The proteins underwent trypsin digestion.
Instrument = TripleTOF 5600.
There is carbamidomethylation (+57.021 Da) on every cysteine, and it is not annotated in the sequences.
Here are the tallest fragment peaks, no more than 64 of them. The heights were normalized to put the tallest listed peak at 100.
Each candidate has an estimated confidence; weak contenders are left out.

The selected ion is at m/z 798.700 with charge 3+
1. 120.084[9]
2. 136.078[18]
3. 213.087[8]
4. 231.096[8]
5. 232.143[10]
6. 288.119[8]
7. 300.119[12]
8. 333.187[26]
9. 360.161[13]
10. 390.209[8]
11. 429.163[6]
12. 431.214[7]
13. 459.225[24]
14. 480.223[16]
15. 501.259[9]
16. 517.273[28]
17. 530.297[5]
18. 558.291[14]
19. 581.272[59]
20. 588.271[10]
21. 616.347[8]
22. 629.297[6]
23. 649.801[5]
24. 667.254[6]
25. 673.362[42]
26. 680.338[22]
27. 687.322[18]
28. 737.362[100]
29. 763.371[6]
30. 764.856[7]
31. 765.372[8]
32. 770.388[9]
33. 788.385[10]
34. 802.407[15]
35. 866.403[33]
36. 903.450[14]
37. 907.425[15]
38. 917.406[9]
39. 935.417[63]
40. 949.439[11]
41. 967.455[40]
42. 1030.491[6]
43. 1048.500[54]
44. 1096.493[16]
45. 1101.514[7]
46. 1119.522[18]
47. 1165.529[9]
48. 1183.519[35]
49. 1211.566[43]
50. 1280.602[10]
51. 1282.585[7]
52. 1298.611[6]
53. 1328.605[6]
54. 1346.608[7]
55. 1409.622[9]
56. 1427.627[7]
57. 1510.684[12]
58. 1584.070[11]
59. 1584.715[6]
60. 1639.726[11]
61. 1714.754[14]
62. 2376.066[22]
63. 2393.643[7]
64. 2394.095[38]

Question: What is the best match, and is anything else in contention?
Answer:
* VPDFVETM(+15.99)IYSETEGVTM(+15.99)TGR: very high, 98%

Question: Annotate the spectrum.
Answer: 232.143 -> y(2) +GR | 333.187 -> y(3) +T | 480.223 -> y(4) +M(+15.99) | 581.272 -> y(5) +T | 680.338 -> y(6) +V | 737.362 -> y(7) +G | 866.403 -> y(8) +E | 967.455 -> y(9) +T | 1096.493 -> y(10) +E | 1183.519 -> y(11) +S | 459.225 -> b(4) | 558.291 -> b(5) +V | 788.385 -> b(7) +ET | 935.417 -> b(8) +M(+15.99) | 1048.500 -> b(9) +I | 1211.566 -> b(10) +Y | 1298.611 -> b(11) +S | 1427.627 -> b(12) +E | 1714.754 -> b(15) +TEG | 517.273 -> y(5)-CH4SO | 673.362 -> y(7)-CH4SO | 802.407 -> y(8)-CH4SO | 903.450 -> y(9)-CH4SO | 949.439 -> y(9)-H2O | 1119.522 -> y(11)-CH4SO | 1165.529 -> y(11)-H2O | 1282.585 -> y(12)-CH4SO | 917.406 -> b(8)-H2O | 1030.491 -> b(9)-H2O | 1280.602 -> b(11)-H2O | 1409.622 -> b(12)-H2O | 1510.684 -> b(13)-H2O | 1639.726 -> b(14)-H2O | 530.297 -> a(5) | 907.425 -> a(8) | 2394.095 -> parent | 213.087 -> int(PD) | 231.096 -> int(ET) | 288.119 -> int(TEG) | 136.078 -> immonium Y

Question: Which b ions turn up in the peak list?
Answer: b4, b5, b7, b8, b9, b10, b11, b12 and b15.

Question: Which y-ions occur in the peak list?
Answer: y2, y3, y4, y5, y6, y7, y8, y9, y10 and y11.

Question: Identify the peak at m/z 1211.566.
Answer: m/z 1211.566: b(10), the first 10 residues (VPDFVETMIY), charge 1+.